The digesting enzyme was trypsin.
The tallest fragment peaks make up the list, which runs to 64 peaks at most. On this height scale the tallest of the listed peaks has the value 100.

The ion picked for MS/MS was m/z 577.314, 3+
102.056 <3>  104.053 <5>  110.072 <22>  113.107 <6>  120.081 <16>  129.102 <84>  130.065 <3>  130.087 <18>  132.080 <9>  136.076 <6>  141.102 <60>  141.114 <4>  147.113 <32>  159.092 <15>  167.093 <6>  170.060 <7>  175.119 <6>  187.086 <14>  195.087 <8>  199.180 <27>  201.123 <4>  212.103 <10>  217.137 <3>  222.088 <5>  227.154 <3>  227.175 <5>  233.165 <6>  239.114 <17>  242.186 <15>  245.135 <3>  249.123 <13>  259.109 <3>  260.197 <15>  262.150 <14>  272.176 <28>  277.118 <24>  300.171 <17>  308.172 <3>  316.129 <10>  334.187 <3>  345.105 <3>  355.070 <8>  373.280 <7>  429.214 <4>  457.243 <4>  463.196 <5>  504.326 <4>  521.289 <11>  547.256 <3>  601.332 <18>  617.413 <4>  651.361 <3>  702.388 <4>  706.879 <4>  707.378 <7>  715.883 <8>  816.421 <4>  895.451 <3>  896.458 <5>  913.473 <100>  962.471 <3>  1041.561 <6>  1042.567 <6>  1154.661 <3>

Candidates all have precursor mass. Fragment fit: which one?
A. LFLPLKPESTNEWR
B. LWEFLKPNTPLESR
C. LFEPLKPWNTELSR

B, LWEFLKPNTPLESR. Tally of matched b and y ions: 1 for A, 14 for B and 2 for C.

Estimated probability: 98%
Peaks accounted for: 102.056 is imm. E; 120.081 is imm. F; 159.092 is imm. W; 175.119 is y1; 262.150 is y2; 272.176 is a2; 300.171 is b2; 429.214 is b3; 457.243 is y8++; 463.196 is internal-WEF; 521.289 is y9++; 601.332 is y5; 651.361 is y11++; 702.388 is y6; 706.879 is y12-H2O++; 707.378 is y12-NH3++; 715.883 is y12++; 816.421 is y7; 895.451 is y8-H2O; 896.458 is y8-NH3; 913.473 is y8; 1041.561 is y9; 1042.567 is y9 M+1; 1154.661 is y10